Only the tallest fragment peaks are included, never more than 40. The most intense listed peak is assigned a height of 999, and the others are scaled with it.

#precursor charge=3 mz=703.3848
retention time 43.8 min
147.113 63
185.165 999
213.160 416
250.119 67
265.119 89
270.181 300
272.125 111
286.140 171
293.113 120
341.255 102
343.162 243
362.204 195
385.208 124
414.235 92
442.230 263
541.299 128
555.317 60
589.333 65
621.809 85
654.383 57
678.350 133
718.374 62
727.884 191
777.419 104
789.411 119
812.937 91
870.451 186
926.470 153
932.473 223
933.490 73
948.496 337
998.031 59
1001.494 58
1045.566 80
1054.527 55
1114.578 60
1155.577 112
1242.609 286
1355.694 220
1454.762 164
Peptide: IVGVDAVVLSTQHAENISQK (99%)
PTMs: none; Theoretical neutral mass: 2107.1273 Da; Error: +2.5 ppm; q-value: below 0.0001; Protein match: S-adenosylmethionine synthase (metK, Q7N119); Protein positions: 178-197; Protein's organism: Photorhabdus laumondii; Neutral mass: 2107.133 Da; Stretches of unproven order: N16-I17, S18-Q19
Explained peaks: 185.165 a2, 213.160 b2, 948.496 y18²⁺, 270.181 b3, 1242.609 y11, 343.162 internal GVDA, 1355.694 y12, 362.204 y3, 727.884 y13²⁺, 870.451 y16²⁺, 286.140 internal VDA, 1454.762 y13, 926.470 y8, 678.350 y12²⁺, 385.208 internal VDAV, 789.411 y7, 1155.577 y10, 272.125 internal GVD, 777.419 y14²⁺, 812.937 y15²⁺, 621.809 y11²⁺, 589.333 y5, 147.113 y1, 718.374 y6, 555.317 b6, 998.031 y19²⁺, 654.383 b7, 1054.527 y9

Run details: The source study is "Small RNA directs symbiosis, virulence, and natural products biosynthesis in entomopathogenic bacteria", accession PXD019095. The sample under study is from Photorhabdus laumondii. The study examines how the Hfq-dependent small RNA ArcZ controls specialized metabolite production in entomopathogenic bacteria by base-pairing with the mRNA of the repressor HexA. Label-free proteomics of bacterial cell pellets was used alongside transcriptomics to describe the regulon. Proteolysis was carried out with trypsin. Recorded on Q Exactive.